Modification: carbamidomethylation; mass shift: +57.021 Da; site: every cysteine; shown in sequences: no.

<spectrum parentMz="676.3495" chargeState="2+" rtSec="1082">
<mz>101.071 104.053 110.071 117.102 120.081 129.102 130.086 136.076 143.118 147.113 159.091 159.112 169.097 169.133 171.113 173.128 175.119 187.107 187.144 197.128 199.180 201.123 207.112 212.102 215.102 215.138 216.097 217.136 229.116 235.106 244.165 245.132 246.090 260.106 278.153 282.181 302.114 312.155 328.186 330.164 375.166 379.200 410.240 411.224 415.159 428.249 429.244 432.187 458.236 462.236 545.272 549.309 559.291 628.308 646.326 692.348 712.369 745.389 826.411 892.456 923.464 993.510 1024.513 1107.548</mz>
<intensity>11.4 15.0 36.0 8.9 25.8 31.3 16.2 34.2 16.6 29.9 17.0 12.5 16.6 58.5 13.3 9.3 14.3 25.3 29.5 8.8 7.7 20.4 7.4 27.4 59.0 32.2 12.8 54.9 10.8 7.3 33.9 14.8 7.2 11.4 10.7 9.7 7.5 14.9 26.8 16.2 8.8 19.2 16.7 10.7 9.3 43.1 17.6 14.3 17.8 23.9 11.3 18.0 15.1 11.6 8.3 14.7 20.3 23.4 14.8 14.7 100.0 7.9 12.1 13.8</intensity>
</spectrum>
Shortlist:
  VDLTPNYGLTMK	0.99
Modifications: none
Error: -0.7 ppm
Share of listed intensity explained: 41%
Bonds covered: 9 of 11
Protein match: Cytochrome P450 1A2 (Cyp1a2, P00186)
Measured neutral mass: 1350.684 Da
Annotated peaks: 104.053: M immonium | 129.102: y1-H2O | 130.086: y1-NH3 | 136.076: Y immonium | 147.113: y1 | 187.107: a2 | 215.102: b2 | 278.153: y2 | 312.155: internal DLT-H2O | 328.186: b3 | 330.164: internal DLT | 375.166: internal PNY | 379.200: y3 | 411.224: b4-H2O | 432.187: internal PNYG | 462.236: y8²⁺ | 545.272: internal PNYGL | 549.309: y5 | 712.369: y6 | 826.411: y7 | 923.464: y8 | 1024.513: y9

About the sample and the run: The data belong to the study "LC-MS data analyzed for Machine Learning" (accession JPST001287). Organism of origin: Mus musculus. Digestion was done with trypsin. Acquired on Q Exactive.